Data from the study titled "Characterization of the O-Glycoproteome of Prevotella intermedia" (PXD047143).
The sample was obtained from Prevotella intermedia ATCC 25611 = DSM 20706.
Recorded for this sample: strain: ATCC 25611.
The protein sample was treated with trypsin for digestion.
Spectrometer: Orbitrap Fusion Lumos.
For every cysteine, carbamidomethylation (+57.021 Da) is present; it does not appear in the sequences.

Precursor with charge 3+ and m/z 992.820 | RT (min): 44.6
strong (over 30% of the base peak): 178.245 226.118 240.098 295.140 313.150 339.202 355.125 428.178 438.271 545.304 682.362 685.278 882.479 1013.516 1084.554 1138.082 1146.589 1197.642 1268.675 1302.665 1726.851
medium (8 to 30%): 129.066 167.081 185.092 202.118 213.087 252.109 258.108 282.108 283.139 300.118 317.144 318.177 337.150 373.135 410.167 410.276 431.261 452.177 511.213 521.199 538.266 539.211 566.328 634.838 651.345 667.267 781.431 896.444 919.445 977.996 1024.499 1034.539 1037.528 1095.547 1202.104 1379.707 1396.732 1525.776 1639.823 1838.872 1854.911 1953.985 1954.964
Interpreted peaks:
- 1146.59: y21++
- 1084.55: y10
- 355.13: b3-H2O
- 240.10: b2-H2O
- 882.48: y8
- 682.36: y6
- 339.20: int(PQL)
- 1197.64: y11
- 226.12: int(QP)
- 685.28: b6
- 1013.52: y9
- 313.15: int(PSQ)
- 1138.08: y21-NH3++
- 1268.68: y12
- 295.14: int(PSQ-H2O)
- 438.27: int(PQLV)
- 545.30: y5
- 428.18: int(QDPS)
- 1726.85: y16
- 1302.67: y24++
- 566.33: int(PQLVQ)
- 185.09: int(PS)
- 539.21: b5-H2O
- 431.26: y4
- 1396.73: y13
- 781.43: y7
- 258.11: b2
- 919.45: y17-NH3++
- 452.18: b4-H2O
- 1854.91: y17
- 1639.82: y15
- 213.09: int(DP)
- 373.14: b3
- 1202.10: y22-NH3++
- 167.08: int(PS-H2O)
- 1953.99: y18
- 318.18: y3
- 1379.71: y13-NH3
- 667.27: b6-H2O
- 300.12: int(DPS)
- 651.35: int(PSQPQL)
- 282.11: int(DPS-H2O)
- 252.11: int(HN)
- 634.84: y12++
- 1525.78: y14
Putative IDs:
- EQDPSQPQLVQSNEQALAMTVHNLGNK | confident
Modifications: none; Calculated monoisotopic mass: 2975.4407 Da; Intensity explained: 82%; Cleavages seen: 19 of 26; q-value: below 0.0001